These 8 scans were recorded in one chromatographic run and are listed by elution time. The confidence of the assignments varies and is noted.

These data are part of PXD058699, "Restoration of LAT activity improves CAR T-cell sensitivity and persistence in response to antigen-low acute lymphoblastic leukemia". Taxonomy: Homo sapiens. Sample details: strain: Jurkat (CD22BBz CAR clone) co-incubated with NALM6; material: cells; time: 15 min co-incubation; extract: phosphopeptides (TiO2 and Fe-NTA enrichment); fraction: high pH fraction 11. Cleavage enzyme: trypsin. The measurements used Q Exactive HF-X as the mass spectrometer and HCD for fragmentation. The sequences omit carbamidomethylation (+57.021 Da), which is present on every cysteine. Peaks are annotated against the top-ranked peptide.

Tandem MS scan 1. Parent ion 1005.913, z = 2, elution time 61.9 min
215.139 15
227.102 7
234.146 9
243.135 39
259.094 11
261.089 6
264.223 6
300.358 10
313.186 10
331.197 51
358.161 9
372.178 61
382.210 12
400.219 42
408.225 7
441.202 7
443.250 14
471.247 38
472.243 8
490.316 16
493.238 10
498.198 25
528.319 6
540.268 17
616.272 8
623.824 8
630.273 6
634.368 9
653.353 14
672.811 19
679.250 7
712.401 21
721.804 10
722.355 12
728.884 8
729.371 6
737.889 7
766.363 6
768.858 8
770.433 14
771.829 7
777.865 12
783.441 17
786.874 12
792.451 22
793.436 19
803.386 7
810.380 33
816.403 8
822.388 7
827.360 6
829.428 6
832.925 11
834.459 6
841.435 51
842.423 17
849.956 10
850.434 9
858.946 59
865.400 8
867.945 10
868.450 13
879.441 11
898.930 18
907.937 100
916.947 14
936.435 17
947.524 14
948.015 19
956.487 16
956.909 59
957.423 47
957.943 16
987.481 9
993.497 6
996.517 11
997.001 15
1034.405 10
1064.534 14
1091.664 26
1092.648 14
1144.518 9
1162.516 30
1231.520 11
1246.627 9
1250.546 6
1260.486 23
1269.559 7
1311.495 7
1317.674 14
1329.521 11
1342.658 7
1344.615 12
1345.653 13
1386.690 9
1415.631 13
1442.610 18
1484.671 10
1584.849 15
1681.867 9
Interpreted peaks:
y2 +SK	234.146
y3 +P	331.197
y4 +S[Phospho]	498.198
y7 +PSK	810.380
y9 +GS[Phospho]	1034.405
y11 +PE	1260.486
b2 +IE	243.135
b3 +E	372.178
b4 +V	471.247
y3-H2O	313.186
y4-H3PO4	400.219
y5-H3PO4	528.319
y7-H3PO4	712.401
y11-H3PO4	1162.516
y12-H3PO4	1329.521
y13-H3PO4	1442.610
y13-H3PO4²⁺	721.804
b6-H3PO4	653.353
b8-H3PO4	879.441
a2	215.139
a4	443.250
int EEV	358.161
Assignment: IEEVLS[Phospho]PEGS[Phospho]PSKS[Phospho]PSK [98%]
Bond coverage: 9 of 16
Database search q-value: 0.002
From protein: Gamma-adducin (ADD3, Q9UEY8)
Observed mass: 2009.811 Da

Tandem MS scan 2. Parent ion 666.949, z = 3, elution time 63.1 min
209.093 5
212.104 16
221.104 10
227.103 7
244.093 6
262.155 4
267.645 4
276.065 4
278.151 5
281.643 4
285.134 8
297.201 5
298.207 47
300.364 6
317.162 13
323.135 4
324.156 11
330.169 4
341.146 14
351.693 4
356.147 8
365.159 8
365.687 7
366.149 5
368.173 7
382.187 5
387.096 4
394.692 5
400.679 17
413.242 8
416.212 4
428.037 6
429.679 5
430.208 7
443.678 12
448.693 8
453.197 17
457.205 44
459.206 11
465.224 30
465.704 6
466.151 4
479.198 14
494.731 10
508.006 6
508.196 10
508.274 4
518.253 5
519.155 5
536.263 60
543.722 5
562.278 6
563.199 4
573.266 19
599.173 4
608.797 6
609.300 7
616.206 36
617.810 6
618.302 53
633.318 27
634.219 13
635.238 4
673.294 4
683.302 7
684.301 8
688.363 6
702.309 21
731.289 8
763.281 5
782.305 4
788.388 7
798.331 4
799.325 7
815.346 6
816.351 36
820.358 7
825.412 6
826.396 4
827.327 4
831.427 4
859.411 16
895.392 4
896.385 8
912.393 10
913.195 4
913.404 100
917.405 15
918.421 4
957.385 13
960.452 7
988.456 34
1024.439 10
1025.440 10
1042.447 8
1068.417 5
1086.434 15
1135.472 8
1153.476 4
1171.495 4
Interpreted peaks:
y2 +FK[Label:2H(4)]	298.207
y4 +CD	573.266
y5 +E	702.309
y6 +N	816.351
y7 +P	913.404
y7²⁺	457.205
y8 +E	1042.447
y9 +E	1171.495
y11²⁺ +PP	683.302
b6	731.289
b6²⁺	366.149
b8 +PE	957.385
b8²⁺	479.198
b9 +E	1086.434
b9²⁺	543.722
y5-H2O	684.301
y6-NH3	799.325
y7-H2O	895.392
y7-NH3	896.385
y7-NH3²⁺	448.693
y8-H2O	1024.439
y9-H2O	1153.476
b5-H3PO4	536.263
b6-H3PO4	633.318
b6-H3PO4²⁺	317.162
b7-H3PO4²⁺	365.687
b8-H3PO4	859.411
b8-H3PO4²⁺	430.208
b9-H3PO4	988.456
b9-H2O	1068.417
b9-H3PO4²⁺	494.731
int PE-H2O	209.093
int PN	212.104
int PE	227.103
int NE	244.093
int CD	276.065
int FH	285.134
int EPN-H2O	323.135
int PPE	324.156
int EPN	341.146
int PEE	356.147
int PFH	382.187
int PPEE	453.197
int FHT[Phospho]	466.151
int NECD	519.155
int PFHT[Phospho]	563.199
int PNECD	616.206
y8-H2O M+1	1025.440
Assignment: APFHT[Phospho]PPEEPNECDFK[Label:2H(4)] [99%]
Bond coverage: 9 of 15
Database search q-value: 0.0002
From protein: Protein DBF4 homolog A (DBF4, Q9UBU7)
Observed mass: 1997.825 Da

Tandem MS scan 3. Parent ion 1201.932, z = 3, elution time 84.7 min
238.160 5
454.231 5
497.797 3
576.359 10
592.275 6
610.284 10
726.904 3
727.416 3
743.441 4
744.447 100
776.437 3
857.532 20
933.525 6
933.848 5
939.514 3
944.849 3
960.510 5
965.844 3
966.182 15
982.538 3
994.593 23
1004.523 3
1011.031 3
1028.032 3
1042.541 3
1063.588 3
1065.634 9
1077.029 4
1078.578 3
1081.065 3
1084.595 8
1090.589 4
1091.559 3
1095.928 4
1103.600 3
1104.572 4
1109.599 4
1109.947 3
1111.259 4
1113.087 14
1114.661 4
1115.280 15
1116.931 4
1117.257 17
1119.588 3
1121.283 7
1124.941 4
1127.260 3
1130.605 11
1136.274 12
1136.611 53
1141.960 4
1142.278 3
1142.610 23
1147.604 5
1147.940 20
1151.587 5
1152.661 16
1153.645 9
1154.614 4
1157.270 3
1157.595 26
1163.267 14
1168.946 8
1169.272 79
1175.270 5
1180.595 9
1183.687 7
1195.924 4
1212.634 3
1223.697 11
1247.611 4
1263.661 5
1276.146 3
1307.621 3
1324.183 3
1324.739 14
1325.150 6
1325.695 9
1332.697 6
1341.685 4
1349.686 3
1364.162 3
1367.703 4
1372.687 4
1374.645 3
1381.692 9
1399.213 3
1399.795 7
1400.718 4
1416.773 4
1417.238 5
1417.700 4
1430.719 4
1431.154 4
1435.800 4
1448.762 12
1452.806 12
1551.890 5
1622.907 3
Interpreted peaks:
y2 +GR[Label:13C(6)]	238.160
y6	576.359
y8 +PA	744.447
y9 +L	857.532
y10 +H	994.593
y10²⁺	497.797
y11 +A	1065.634
y12 +S	1152.661
y13 +A	1223.697
y14 +T	1324.739
y15 +Q	1452.806
y15²⁺	726.904
y16 +V	1551.890
y16²⁺	776.437
y17 +A	1622.907
y22²⁺	1113.087
y27²⁺	1448.762
y31³⁺	1117.257
b10	1212.634
y8-NH3	727.416
y15-NH3	1435.800
y22-NH3²⁺	1104.572
y23-H3PO4²⁺	1147.604
y27-H3PO4²⁺	1399.795
y27-CH4SO²⁺	1416.773
b6-H3PO4	610.284
b9-H3PO4	982.538
b10-H3PO4	1114.661
b24-H3PO4²⁺	1325.150
b25-H3PO4²⁺	1381.692
precursor-H3PO4³⁺	1169.272
precursor-CH4SO³⁺	1180.595
precursor-H2O³⁺	1195.924
int PQLD	454.231
Assignment: S[Phospho]SPQLDPLR[Label:13C(6)]K[Label:2H(4)]S[Phospho]PTM[Oxidation]EQAVQTASAHLPAPAAVGR[Label:13C(6)] [60%]; alternatively SS[Phospho]PQLDPLR[Label:13C(6)]K[Label:2H(4)]S[Phospho]PTM[Oxidation]EQAVQTASAHLPAPAAVGR[Label:13C(6)] [35%]
From protein: Protein LSM14 homolog A (LSM14A, Q8ND56)
Observed mass: 3602.774 Da

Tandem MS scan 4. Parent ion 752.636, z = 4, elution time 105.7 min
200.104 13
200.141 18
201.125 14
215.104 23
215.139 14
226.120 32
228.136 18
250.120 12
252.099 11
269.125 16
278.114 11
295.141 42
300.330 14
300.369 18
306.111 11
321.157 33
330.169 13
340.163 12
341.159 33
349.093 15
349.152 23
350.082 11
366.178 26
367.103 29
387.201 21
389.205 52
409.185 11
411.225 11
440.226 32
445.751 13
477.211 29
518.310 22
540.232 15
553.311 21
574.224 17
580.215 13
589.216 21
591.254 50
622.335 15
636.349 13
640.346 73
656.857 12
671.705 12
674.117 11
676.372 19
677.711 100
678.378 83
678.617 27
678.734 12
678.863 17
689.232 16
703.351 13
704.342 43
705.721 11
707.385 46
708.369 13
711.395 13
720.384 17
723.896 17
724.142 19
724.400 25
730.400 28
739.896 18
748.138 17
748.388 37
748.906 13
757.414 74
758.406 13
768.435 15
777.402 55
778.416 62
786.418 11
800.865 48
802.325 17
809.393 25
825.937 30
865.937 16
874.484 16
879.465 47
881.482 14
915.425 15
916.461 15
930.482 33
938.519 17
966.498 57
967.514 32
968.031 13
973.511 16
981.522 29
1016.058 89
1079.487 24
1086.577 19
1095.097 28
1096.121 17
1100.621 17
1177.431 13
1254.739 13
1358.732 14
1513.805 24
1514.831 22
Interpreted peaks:
y3 +GQH	341.159
y4 +V	440.226
y5 +L	553.311
y6 +S	640.346
y7 +H	777.402
y7²⁺	389.205
y8²⁺ +L	445.751
y10 +PL	1100.621
y14	1513.805
y14²⁺	757.414
y15²⁺ +H	825.937
y19²⁺	1016.058
y19³⁺	677.711
y20³⁺ +T	711.395
y21²⁺ +G	1095.097
y21³⁺	730.400
b2 +QA	200.104
b3 +S[Phospho]	367.103
y6-H2O	622.335
y12-NH3²⁺	636.349
y14-NH3²⁺	748.906
y21-NH3²⁺	1086.577
b3-H3PO4	269.125
b3-H2O	349.093
b3-NH3	350.082
b4-H3PO4	366.178
b6-NH3	689.232
b7-NH3	802.325
precursor-H2O⁴⁺	748.138
precursor-NH3⁴⁺	748.388
int PQN	340.163
int PGLLH	518.310
Assignment: QAS[Phospho]PQNLGTPGLLHPQTSPLLHSLVGQH [99%]
Bond coverage: 14 of 27
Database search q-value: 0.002
From protein: Multifunctional protein CAD (CAD, P27708)
Observed mass: 3006.515 Da

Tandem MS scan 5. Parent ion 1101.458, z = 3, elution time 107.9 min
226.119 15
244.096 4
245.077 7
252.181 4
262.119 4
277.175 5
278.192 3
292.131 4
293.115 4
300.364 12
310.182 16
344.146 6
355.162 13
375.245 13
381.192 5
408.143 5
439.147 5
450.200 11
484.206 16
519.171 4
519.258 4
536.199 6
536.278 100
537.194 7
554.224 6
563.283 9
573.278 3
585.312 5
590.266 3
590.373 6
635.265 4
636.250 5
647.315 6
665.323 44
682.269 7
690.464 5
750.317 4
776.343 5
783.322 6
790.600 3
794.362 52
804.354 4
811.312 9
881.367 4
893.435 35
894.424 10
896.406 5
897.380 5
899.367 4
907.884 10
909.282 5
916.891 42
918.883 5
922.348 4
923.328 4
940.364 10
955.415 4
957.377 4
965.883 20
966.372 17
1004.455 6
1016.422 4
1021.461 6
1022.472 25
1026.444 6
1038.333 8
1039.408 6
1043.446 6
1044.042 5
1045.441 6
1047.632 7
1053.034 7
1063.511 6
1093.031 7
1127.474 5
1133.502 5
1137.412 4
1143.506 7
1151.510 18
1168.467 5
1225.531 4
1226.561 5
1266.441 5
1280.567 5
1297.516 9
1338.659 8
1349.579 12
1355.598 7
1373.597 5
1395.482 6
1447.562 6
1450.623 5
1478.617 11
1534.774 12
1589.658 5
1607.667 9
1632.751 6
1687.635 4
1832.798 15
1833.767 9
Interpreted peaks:
y2 +ER[Label:13C(6)]	310.182
y4 +PE	536.278
y5 +E	665.323
y6 +E	794.362
y7 +V	893.435
y8 +E	1022.472
y9 +E	1151.510
y10 +E	1280.567
y11 +S[Phospho]	1447.562
y15²⁺	965.883
b2 +YQ	292.131
b4 +DE	536.199
b5 +V	635.265
b9	1043.446
y4-NH3	519.258
y5-H2O	647.315
y6-H2O	776.343
y8-H2O	1004.455
y9-H2O	1133.502
y11-H3PO4	1349.579
y12-H3PO4	1478.617
y13-H3PO4	1607.667
y13-H2O	1687.635
y15-H3PO4	1832.798
y15-H3PO4²⁺	916.891
y15-NH3²⁺	957.377
b4-NH3	519.171
b12-NH3	1355.598
int PQ	226.119
int DE	245.077
int FGG	262.119
int DEV	344.146
int EPQ	355.162
int EPQE	484.206
Assignment: YQDEVFGGFVTEPQEES[Phospho]EEEVEEPEER[Label:13C(6)] [99%]
Bond coverage: 14 of 26
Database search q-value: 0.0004
From protein: Ras GTPase-activating protein-binding protein 1 (G3BP1, Q13283)
Observed mass: 3301.352 Da

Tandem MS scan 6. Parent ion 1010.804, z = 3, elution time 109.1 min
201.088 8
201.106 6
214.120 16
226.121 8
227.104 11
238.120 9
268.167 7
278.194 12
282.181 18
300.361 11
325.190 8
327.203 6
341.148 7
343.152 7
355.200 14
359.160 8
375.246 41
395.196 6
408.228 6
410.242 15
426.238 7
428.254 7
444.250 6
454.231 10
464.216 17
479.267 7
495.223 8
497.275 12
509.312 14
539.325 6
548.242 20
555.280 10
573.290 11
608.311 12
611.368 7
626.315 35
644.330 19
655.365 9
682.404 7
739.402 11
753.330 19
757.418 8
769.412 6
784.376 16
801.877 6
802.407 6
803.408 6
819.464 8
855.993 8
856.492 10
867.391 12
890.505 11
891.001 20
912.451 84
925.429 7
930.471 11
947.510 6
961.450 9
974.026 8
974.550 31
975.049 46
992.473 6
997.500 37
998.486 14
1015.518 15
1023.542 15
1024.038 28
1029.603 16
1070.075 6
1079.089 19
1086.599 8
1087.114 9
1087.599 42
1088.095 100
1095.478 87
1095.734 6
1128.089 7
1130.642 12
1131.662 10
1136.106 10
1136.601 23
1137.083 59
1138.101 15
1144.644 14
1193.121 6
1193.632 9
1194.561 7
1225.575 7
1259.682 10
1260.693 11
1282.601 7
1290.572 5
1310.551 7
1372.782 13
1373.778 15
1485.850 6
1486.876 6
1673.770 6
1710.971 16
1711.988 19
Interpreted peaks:
y2 +PR[Label:13C(6)]	278.194
y3 +P	375.246
y6 +PNS[Phospho]	753.330
y7 +N	867.391
y9 +PM	1095.478
y9²⁺	548.242
y10 +V	1194.561
b2 +NV	214.120
b3 +L	327.203
b4 +T	428.254
b16	1673.770
y6-H3PO4	655.365
y7-H3PO4	769.412
y9-H3PO4	997.500
b4-H2O	410.242
b5-H2O	509.312
Assignment: NVLTVGSVSSEELDENYVPMNPNS[Phospho]PPR[Label:13C(6)] [90%]
Bond coverage: 10 of 26
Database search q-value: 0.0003
From protein: GRB2-associated-binding protein 1 (GAB1, Q13480)
Observed mass: 3029.390 Da

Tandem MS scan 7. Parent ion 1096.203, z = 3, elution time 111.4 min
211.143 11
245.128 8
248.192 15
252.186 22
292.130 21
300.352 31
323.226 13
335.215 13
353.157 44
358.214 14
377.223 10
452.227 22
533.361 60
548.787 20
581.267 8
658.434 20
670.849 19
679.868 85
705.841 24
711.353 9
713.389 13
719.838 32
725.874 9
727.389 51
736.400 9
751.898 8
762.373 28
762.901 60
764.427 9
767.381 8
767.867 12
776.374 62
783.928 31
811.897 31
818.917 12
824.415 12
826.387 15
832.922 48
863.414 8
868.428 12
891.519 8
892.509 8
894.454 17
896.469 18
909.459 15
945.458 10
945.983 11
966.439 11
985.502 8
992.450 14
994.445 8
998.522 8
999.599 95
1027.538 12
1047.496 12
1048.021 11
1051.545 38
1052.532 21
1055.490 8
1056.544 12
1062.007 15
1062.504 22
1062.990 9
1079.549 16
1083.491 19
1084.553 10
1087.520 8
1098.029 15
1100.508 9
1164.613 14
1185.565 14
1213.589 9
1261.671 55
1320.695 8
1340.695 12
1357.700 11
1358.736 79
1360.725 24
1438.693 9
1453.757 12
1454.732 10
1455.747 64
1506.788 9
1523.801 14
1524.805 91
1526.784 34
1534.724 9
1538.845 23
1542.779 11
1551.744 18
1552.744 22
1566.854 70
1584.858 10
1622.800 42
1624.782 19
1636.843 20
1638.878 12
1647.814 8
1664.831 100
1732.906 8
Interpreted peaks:
y2 +TK[Label:2H(4)]	252.186
y3 +A	323.226
y5 +PL	533.361
y8 +QTE	891.519
y9 +C	1051.545
y10 +I	1164.613
y11 +P	1261.671
y12 +P	1358.736
y12²⁺	679.868
y14 +PS[Phospho]	1622.800
y14²⁺	811.897
y15²⁺ +I	868.428
y17²⁺ +FL	998.522
b3 +TNH	353.157
b4 +V	452.227
b5 +E	581.267
b9	1027.538
b12²⁺ +S[Phospho]PF	719.838
b13 +L	1551.744
b13²⁺	776.374
b14 +I	1664.831
b14²⁺	832.922
b18²⁺	1062.007
y14-H3PO4	1524.805
y14-H3PO4²⁺	762.901
b10-H3PO4²⁺	548.787
b12-H3PO4	1340.695
b12-H3PO4²⁺	670.849
b13-H3PO4	1453.757
b13-NH3	1534.724
b13-H3PO4²⁺	727.389
b13-H2O²⁺	767.381
b13-NH3²⁺	767.867
b14-H3PO4	1566.854
b14-NH3	1647.814
b14-H3PO4²⁺	783.928
b14-NH3²⁺	824.415
b21-H3PO4²⁺	1213.589
a14	1636.843
int IP	211.143
int PF	245.128
int PFL	358.214
b18²⁺ M+1	1062.504
b13 M+1	1552.744
Assignment: TNHVEGNR[Label:13C(6)]LS[Phospho]PFLIPS[Phospho]PPICQTEPLATK[Label:2H(4)] [99%]
Bond coverage: 16 of 27
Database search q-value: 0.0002
From protein: Methylcytosine dioxygenase TET2 (TET2, Q6N021)
Observed mass: 3285.587 Da

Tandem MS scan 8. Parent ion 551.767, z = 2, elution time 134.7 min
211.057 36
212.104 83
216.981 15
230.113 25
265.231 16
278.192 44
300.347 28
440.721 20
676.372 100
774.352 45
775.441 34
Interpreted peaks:
y2 +PR[Label:13C(6)]	278.192
y6	774.352
b3 +ASA	230.113
y6-H3PO4	676.372
y7-H3PO4	775.441
b3-H2O	212.104
Assignment: ASAVSELS[Phospho]PR[Label:13C(6)] [85%]
Bond coverage: 3 of 9
From protein: Thyroid hormone receptor-associated protein 3 (THRAP3, Q9Y2W1)
Observed mass: 1101.519 Da